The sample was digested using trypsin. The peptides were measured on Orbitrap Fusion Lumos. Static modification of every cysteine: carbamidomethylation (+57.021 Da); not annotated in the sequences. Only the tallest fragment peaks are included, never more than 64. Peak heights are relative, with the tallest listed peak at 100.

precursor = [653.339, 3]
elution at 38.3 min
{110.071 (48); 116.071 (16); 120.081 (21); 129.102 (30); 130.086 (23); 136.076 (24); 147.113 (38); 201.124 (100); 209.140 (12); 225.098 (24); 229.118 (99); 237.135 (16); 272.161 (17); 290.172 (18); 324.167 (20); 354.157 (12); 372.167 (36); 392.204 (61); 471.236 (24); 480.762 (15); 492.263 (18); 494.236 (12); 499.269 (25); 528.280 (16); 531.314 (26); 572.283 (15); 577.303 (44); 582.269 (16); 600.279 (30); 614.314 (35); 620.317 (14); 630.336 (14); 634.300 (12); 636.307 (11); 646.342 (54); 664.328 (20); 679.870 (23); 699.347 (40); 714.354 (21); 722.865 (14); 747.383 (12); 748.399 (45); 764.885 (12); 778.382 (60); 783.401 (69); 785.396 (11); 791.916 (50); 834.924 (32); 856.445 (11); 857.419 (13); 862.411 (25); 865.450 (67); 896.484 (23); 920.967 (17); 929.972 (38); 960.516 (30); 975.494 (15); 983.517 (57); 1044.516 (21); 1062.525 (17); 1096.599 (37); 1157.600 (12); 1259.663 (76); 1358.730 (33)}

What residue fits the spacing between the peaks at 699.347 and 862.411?
A residue mass of 163.063, that of tyrosine (Y), matches the observed gap of 163.064.

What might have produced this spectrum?
VEFSHVYLSLHDQLE(me)K [good]

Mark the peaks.
110.071: imm H, 120.081: imm F, 129.102: y1-18, 130.086: y1-17, 136.076: imm Y, 147.113: y1, 201.124: a2, 209.140: HV-28 internal, 225.098: SH internal, 229.118: b2, 237.135: HV internal, 272.161: y2-18, 290.172: y2, 324.167: SHV internal, 354.157: FSH-18 internal, 372.167: FSH internal, 392.204: y6^2, 471.236: FSHV internal, 492.263: y8^2, 494.236: LHDQ internal, 528.280: y13^3, 531.314: y4, 572.283: a5, 577.303: y14^3, 582.269: b5-18, 600.279: b5, 620.317: y15^3, 630.336: y10^2, 646.342: y5, 679.870: y11^2, 699.347: b6, 714.354: b12^2, 748.399: y12^2, 778.382: b13^2, 783.401: y6, 791.916: y13^2, 834.924: b14^2, 856.445: y14-18^2, 862.411: b7, 865.450: y14^2, 896.484: y7, 920.967: y15-18^2, 929.972: y15^2, 975.494: b8, 983.517: y8, 1044.516: b9-18, 1062.525: b9, 1096.599: y9, 1157.600: b10-18, 1259.663: y10, 1358.730: y11